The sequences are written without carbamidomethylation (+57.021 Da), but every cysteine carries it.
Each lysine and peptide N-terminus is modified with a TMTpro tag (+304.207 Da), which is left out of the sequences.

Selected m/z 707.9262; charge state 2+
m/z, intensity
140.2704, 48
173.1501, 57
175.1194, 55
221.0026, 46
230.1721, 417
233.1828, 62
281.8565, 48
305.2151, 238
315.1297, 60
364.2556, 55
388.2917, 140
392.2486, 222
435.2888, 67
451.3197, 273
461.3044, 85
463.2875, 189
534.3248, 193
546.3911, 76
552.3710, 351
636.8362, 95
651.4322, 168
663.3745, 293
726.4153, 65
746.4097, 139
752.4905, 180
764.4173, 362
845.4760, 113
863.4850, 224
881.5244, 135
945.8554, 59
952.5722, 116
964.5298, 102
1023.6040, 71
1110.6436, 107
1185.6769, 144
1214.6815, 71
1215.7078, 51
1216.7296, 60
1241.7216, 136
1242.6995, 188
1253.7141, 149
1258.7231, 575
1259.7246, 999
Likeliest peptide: SAAETVTK - 0.99
Mods: only the fixed ones
Chemical formula: C49[13C]14H109N11[15N]4O20
Theoretical neutral mass: 1413.8324 Da
Precursor error: +3.8 ppm
Share of listed intensity explained: 48%
Cleavages seen: 7 of 7
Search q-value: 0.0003
Order taken from the database: none
Peak labels:
ion	m/z
cleaved tag	305.2151
a1	364.2556
b1	392.2486
a2	435.2888
y1	451.3197
b2	463.2875
b3	534.3248
y2	552.3710
y3	651.4322
b4	663.3745
b5-H2O	746.4097
y4	752.4905
b5	764.4173
b6-H2O	845.4760
b6	863.4850
y5	881.5244
y6	952.5722
b7	964.5298
y7	1023.6040

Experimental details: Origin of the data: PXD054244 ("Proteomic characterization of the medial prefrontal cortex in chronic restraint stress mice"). Organism: Mus musculus. The sample: material: medial prefrontal cortex. The digestion used trypsin. For these measurements the instrument was Orbitrap Fusion Lumos.